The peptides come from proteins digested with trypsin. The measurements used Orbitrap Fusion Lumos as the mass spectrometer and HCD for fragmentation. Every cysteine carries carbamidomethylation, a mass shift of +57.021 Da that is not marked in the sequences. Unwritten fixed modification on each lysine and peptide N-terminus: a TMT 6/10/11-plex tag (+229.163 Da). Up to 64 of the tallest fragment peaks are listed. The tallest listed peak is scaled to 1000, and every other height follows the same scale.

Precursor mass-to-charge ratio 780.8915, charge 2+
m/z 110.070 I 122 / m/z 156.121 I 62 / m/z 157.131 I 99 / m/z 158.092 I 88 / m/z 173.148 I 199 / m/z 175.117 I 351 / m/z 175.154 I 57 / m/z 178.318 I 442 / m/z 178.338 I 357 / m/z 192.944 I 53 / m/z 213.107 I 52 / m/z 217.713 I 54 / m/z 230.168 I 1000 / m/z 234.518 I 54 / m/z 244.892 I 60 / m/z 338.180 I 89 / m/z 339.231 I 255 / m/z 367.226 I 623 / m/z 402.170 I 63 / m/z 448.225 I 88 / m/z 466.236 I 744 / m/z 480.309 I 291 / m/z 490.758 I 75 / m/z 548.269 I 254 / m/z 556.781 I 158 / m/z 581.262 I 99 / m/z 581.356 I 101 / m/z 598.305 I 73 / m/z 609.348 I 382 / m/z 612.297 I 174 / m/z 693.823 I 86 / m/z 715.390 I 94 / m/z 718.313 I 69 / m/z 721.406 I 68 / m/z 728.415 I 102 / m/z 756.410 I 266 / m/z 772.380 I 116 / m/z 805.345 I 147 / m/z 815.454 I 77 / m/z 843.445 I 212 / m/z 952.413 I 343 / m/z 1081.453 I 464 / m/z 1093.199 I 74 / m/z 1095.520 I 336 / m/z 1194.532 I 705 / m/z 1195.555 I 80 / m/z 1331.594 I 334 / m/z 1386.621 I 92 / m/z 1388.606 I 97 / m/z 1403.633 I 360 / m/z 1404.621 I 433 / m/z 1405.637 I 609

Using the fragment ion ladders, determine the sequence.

A neutral mass of 1559.768 Da follows from the precursor at m/z 780.8915 with charge 2+.

y series, read from the C-terminus, starting from water plus a proton (19.018):
y1 175.117: +156.099 = R
y2 338.180: +163.063 = Y
y3 466.236: +128.056 = Q
y4 581.262: +115.026 = D
y5 718.313: +137.051 = H
y6 805.345: +87.032 = S
y7 952.413: +147.068 = F
y8 1081.453: +129.040 = E
y9 1194.532: +113.079 = L/I
The whole peptide (MH+) lies 366.24 above the last y ion, matching H with the terminal +229.16

With a proton (1.007) as the starting point, the b ladder from the N-terminus reads:
b1 367.226: +366.219 = H with the terminal +229.16
b2 480.309: +113.083 = L/I
b3 609.348: +129.039 = E
b4 756.410: +147.062 = F
b5 843.445: +87.035 = S
b7 1095.520: +252.075 = perhaps D + H (order unknown)
Last b ion to whole peptide (MH+, less water): 447.25 = a gap that this step does not resolve

The matched peptide is HLEFSHDQYR, calculated mass 1559.768 Da. The steps do not tell L from I, so the letters chosen there are not shown by the ladders.

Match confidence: 0.99
Fragment ions: 110.070 = imm. H, 158.092 = y1-NH3, 175.117 = y1, 230.168 = tag ion, 338.180 = y2, 339.231 = a1, 367.226 = b1, 448.225 = y3-H2O, 466.236 = y3, 480.309 = b2, 490.758 = b6^2+, 548.269 = b7^2+, 581.262 = y4, 581.356 = a3, 609.348 = b3, 612.297 = b8^2+, 693.823 = b9^2+, 718.313 = y5, 728.415 = a4, 756.410 = b4, 772.380 = precursor-NH3^2+, 805.345 = y6, 815.454 = a5, 843.445 = b5, 952.413 = y7, 1081.453 = y8, 1095.520 = b7, 1194.532 = y9, 1386.621 = b9